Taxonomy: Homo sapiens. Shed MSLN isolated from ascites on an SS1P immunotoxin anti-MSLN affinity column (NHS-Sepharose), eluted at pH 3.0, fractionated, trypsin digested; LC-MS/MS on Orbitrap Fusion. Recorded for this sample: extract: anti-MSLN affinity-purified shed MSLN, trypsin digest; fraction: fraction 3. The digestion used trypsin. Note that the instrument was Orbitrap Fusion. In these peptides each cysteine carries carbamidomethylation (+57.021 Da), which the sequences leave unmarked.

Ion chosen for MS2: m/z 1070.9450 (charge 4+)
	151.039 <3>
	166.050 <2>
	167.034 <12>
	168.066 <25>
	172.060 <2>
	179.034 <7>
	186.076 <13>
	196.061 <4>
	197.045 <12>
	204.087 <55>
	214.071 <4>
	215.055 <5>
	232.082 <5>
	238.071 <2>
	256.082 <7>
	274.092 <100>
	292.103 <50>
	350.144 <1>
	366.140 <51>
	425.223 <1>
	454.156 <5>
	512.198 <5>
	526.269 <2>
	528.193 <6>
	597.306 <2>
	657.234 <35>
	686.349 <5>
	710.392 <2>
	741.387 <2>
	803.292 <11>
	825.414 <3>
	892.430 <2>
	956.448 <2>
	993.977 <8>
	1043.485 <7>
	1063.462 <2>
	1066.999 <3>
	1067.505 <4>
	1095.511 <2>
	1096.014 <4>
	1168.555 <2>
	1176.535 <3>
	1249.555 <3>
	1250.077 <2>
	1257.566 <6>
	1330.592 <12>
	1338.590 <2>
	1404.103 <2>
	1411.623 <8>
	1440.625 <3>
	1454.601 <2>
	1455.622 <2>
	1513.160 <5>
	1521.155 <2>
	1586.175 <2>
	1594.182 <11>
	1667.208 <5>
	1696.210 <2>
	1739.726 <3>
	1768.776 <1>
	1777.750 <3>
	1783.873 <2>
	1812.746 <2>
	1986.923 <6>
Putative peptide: ALSQQNVSMDLATFMK plus an N-glycan near 2497 Da; its composition is open
Confidence: strong, 90%
Neutral mass: 4279.751 Da
Peak assignments:
168.07 HexNAc-2H2O oxonium
186.08 HexNAc-H2O oxonium
204.09 HexNAc oxonium
366.14 HexHexNAc oxonium
425.22 y3
512.20 HexHexNAcFuc oxonium
526.27 y4
528.19 Hex2HexNAc oxonium
597.31 y5
710.39 y6
741.39 b7
825.41 y7
892.43 Y0++
956.45 y8
993.98 Y1++
1043.49 y9
1067.00 Y1+Fuc++
1067.51 Y1+Fuc++ M+1
1095.51 Y2++
1096.01 Y2++ M+1
1168.56 Y2+Fuc++
1176.54 Y3++
1257.57 Y4++
1338.59 Y5++
1783.87 Y0
1986.92 Y1